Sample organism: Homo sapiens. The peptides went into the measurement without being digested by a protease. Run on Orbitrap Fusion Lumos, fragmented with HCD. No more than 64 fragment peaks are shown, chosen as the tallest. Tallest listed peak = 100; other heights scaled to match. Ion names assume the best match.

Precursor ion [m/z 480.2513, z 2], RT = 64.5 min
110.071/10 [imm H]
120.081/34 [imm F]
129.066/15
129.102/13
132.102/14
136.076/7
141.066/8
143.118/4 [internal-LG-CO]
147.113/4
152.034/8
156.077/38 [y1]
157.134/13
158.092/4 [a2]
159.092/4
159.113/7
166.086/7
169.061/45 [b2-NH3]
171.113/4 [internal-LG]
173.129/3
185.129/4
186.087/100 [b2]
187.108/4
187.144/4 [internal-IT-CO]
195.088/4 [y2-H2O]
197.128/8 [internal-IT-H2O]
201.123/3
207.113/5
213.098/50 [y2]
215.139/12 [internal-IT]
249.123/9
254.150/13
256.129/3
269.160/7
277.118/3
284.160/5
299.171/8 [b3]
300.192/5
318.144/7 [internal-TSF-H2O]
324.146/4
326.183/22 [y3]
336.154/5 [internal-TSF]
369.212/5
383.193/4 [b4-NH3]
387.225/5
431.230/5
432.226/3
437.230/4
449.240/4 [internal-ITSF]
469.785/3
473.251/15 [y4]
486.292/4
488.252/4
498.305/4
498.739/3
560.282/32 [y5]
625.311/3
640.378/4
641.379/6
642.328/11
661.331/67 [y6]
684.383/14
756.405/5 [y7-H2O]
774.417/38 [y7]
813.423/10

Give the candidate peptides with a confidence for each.
* GQITSFLGH | 99%

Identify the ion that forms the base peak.
m/z 186.087 = b2; the first 2 residues (GQ), charge 1+.

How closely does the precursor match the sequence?
m/z calculated: 480.2509. Resulting error: +0.9 ppm.